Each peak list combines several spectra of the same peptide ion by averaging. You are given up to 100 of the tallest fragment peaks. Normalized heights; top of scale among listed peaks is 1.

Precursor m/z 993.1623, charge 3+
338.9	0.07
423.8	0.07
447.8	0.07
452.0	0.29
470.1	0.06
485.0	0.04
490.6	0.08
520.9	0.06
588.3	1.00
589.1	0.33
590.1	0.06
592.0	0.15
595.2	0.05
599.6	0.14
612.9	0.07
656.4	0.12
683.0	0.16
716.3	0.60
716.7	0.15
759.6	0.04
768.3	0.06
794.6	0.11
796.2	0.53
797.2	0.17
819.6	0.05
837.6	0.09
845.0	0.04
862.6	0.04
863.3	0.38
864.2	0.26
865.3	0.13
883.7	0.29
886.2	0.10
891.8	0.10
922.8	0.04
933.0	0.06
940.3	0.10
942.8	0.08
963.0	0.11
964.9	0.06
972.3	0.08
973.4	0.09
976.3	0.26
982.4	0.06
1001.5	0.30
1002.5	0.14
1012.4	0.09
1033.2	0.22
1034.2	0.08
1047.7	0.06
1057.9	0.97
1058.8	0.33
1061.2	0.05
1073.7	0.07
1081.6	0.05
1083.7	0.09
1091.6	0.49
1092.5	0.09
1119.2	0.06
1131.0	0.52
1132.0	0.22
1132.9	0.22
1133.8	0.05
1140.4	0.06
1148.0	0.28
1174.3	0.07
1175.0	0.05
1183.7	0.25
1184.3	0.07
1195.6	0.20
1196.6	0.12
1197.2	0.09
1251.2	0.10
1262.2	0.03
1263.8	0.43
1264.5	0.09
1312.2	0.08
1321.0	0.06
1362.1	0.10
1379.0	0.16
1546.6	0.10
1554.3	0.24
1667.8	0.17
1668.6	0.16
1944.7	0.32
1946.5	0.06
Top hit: Q[-17.0265]QVLC[+57.0215]ALSESLQDVLNYGLFQPATSGR 99%
PTMs: cyclisation to pyroglutamate on Q1 and carbamidomethylation on C5; Elemental formula: C130H205N35O43S; Theoretical neutral mass: 2976.4651 Da; Explained intensity: 59%; Order not fixed by the main ion series: Q1-V3, D13-L15, P22-R27
Fragment matches: b3+ at 338.9, b4+ at 452.0, y6+ at 588.3, b5-NH3+ at 595.2, b6+ at 683.0, y7+ at 716.3, a7+ at 768.3, b7+ at 796.2, b7+ M+1 at 797.2, y15++ at 819.6, y8+ at 863.3, y8+ M+1 at 864.2, y16++ at 883.7, b16++ at 891.8, y17++ at 940.3, b17++ at 973.4, y9+ at 976.3, b18++ at 1001.5, b9+ at 1012.4, y10+ at 1033.2, y10+ M+1 at 1034.2, y19++ at 1047.7, b19++ at 1057.9, y20++ at 1091.6, y21++ at 1148.0, y22++ at 1183.7, b21++ at 1195.6, y23++ at 1263.8, b24-H2O++ at 1321.0, b15+ at 1667.8, b17+ at 1944.7

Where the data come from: Organism of origin: Rattus norvegicus. Fragmented by CID. Fragment masses are of low resolution, good to about 0.5 m/z.